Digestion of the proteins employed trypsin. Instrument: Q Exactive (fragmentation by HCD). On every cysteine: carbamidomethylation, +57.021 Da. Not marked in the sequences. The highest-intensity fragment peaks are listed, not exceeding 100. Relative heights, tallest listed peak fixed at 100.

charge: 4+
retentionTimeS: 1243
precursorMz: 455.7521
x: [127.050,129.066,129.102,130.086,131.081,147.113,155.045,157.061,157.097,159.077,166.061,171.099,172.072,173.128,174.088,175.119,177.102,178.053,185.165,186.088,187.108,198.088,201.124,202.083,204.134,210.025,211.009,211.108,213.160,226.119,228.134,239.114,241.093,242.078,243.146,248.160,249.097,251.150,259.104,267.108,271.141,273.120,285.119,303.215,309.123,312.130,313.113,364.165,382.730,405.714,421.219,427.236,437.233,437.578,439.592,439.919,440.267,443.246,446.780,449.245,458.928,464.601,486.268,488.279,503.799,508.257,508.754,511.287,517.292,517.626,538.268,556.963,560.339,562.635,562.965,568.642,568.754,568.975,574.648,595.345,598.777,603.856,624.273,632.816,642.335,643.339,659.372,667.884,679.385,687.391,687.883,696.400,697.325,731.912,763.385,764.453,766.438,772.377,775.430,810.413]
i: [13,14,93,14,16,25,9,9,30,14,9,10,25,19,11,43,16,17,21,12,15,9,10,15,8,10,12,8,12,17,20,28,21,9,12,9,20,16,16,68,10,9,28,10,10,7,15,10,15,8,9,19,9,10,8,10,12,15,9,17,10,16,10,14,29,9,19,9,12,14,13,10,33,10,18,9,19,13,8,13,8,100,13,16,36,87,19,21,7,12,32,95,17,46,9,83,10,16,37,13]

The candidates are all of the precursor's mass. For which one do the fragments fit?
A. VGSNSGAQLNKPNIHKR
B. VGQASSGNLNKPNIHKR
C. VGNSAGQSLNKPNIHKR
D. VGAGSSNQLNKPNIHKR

Option C, VGNSAGQSLNKPNIHKR. b and y ions that find a matching peak: 11 for A, 9 for B, 18 for C and 10 for D.

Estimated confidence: 99%
Ions assigned: 129.066 (AG internal) | 129.102 (a2) | 131.081 (SA-CO internal) | 157.097 (b2) | 159.077 (SA internal) | 172.072 (GN internal) | 173.128 (SL-CO internal) | 174.088 (NS-CO internal) | 175.119 (y1) | 186.088 (GQ internal) | 201.124 (SL internal) | 202.083 (NS internal) | 228.134 (LN internal) | 241.093 (GNS-H2O internal) | 243.146 (a3) | 251.150 (IH internal) | 259.104 (GNS internal) | 271.141 (b3) | 273.120 (NSA internal) | 303.215 (y2) | 382.730 (y6++) | 440.267 (y3) | 446.780 (y7++) | 464.601 (y12+++) | 488.279 (y13+++) | 503.799 (y8++) | 517.292 (y14+++) | 517.626 (y14+++ iso1) | 560.339 (y9++) | 595.345 (y10-NH3++) | 603.856 (y10++) | 659.372 (y11-NH3++) | 667.884 (y11++) | 687.391 (y12-H2O++) | 687.883 (y12-NH3++) | 696.400 (y12++) | 731.912 (y13++) | 764.453 (y6) | 775.430 (y14++)